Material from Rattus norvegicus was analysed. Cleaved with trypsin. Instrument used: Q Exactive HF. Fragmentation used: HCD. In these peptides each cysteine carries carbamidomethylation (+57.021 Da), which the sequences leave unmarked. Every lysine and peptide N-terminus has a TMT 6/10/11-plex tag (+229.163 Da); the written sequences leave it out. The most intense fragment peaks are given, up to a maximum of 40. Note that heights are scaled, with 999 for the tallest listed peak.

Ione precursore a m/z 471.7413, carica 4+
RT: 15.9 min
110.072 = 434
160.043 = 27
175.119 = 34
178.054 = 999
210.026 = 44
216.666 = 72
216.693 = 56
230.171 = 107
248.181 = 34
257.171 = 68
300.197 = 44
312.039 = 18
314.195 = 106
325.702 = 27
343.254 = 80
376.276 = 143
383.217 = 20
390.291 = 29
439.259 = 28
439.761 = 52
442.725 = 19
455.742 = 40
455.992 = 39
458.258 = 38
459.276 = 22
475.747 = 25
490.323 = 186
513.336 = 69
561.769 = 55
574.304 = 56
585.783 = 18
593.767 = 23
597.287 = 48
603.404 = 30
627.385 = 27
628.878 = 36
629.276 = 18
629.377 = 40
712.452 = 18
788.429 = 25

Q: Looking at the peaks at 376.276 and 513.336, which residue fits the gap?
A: It works out to 137.060, which fits histidine (H) (residue mass 137.059).

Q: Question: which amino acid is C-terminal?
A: K, lysine.

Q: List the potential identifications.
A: IFHAGDCGM[Oxidation]HHK - confident

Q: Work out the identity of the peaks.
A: 110.072: imm. H, 230.171: tag ion, 257.171: y2^2, 314.195: b3^2, 325.702: y3^2, 343.254: b1, 376.276: y1, 455.742: precursor-64^4, 455.992: precursor-64^4 iso1, 490.323: b2, 513.336: y2, 561.769: y8-64^2, 593.767: y8^2, 627.385: b3

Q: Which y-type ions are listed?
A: y1, y2, y3 and y8.

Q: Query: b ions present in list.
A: b1, b2 and b3.

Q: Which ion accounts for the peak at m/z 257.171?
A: m/z 257.171 is identified as y2^2, representing the last 2 residues (HK), charge 2+.